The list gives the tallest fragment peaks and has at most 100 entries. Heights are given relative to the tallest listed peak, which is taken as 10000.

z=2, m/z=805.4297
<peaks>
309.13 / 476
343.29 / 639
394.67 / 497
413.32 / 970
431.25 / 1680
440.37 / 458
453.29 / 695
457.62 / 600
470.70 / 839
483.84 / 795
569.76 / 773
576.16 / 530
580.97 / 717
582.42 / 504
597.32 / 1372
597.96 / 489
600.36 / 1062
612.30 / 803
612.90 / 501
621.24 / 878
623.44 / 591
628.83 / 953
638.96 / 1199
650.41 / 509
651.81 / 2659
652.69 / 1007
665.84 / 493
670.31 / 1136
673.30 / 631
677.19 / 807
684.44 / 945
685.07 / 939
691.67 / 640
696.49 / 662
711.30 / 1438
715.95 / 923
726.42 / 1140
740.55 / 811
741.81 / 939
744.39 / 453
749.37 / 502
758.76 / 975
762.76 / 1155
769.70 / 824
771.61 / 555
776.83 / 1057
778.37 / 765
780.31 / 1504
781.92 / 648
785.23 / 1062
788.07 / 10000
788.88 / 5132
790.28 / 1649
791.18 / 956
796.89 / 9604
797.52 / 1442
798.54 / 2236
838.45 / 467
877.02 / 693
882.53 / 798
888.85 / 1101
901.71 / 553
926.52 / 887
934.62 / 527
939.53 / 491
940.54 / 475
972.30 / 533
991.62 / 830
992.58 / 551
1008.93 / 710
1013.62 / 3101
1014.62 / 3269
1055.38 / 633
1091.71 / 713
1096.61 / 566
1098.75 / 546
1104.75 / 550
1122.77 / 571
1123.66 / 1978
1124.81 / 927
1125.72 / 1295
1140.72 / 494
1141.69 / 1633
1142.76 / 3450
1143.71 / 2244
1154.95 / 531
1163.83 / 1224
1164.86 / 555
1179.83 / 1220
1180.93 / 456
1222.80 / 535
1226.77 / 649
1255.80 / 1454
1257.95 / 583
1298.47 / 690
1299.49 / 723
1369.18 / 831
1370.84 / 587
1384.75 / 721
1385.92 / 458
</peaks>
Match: QLLLESQSQLDEAK(+8.01) (prob. 99%)
Modified residues: a heavy SILAC label on K14
Calculated monoisotopic mass: 1608.8450 Da
Explained intensity: 32%
Backbone bonds with an ion: 9 of 13
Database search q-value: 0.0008
Protein: Ribosome-binding protein 1 (Rrbp1, Q99PL5)
Location: 1427-1440
Precursor neutral mass: 1608.845 Da
Residues whose order the peaks leave open: Q9-L10, D11-E12, A13-K14
Fragment matches: 796.89 [prec-H2O++], 1142.76 [y10], 1013.62 [y9], 1143.71 [y10 isotope], 798.54 [y7], 1123.66 [b10-NH3], 1255.80 [y11 or b11], 711.30 [y6], 597.32 [b5], 1125.72 [y10-NH3], 684.44 [b6], 685.07 [y12++], 741.81 [y13++], 1124.81 [b10-NH3 isotope], 926.52 [y8], 882.53 [b8-NH3], 1384.75 [b12], 453.29 [y4-NH3], 1122.77 [b10-H2O], 1140.72 [b10], 440.37 [a4], 1385.92 [b12 isotope]

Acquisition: The sample analysed here came from Mus musculus. Experimental condition: strain: MIN6; material: cell lysate; treatment: RNA pull-down; bait: Pax6os1 (heavy) mixed with Slc16a1 3' UTR control (light). The peptides result from digestion with trypsin. The instrument was Orbitrap Fusion, and the fragmentation method was CID. Expect fragment mass errors of up to 0.5 m/z.